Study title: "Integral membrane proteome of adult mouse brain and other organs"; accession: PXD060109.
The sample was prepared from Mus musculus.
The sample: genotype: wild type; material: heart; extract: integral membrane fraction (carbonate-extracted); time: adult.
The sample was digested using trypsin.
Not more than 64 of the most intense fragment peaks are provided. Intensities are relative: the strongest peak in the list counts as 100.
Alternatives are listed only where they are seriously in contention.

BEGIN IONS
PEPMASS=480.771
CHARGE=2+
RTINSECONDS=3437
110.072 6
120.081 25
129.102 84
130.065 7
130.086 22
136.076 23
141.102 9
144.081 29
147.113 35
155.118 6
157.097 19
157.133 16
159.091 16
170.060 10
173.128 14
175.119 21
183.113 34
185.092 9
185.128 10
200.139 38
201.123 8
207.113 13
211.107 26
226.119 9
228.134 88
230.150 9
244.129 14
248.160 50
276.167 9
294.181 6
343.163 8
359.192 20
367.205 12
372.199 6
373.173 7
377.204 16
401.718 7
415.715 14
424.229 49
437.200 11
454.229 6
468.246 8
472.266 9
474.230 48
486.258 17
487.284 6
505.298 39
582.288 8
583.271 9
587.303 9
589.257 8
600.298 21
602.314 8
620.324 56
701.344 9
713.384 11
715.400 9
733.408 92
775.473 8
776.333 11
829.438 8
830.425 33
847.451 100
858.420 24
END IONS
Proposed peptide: INLDKETK (confident, 99%)
Modified residues: none; Elemental formula: C41H73N11O15; Theoretical neutral mass: 959.5288 Da; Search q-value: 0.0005; Neutral mass: 959.527 Da; Specificity: one end was not made by the enzyme; Order taken from the database: none
Annotated peaks:
| m/z | ion |
|---|---|
| 129.102 | y1-H2O |
| 130.086 | y1-NH3 |
| 147.113 | y1 |
| 200.139 | a2 |
| 211.107 | b2-NH3 |
| 228.134 | b2 |
| 230.150 | y2-H2O |
| 244.129 | internal DK |
| 248.160 | y2 |
| 343.163 | internal NLD |
| 359.192 | y3-H2O |
| 367.205 | y6 2+ |
| 373.173 | internal DKE |
| 377.204 | y3 |
| 415.715 | y7-NH3 2+ |
| 424.229 | y7 2+ |
| 486.258 | internal LDKE |
| 487.284 | y4-H2O |
| 505.298 | y4 |
| 602.314 | y5-H2O |
| 620.324 | y5 |
| 713.384 | b6 |
| 715.400 | y6-H2O |
| 733.408 | y6 |
| 829.438 | y7-H2O |
| 830.425 | y7-NH3 |
| 847.451 | y7 |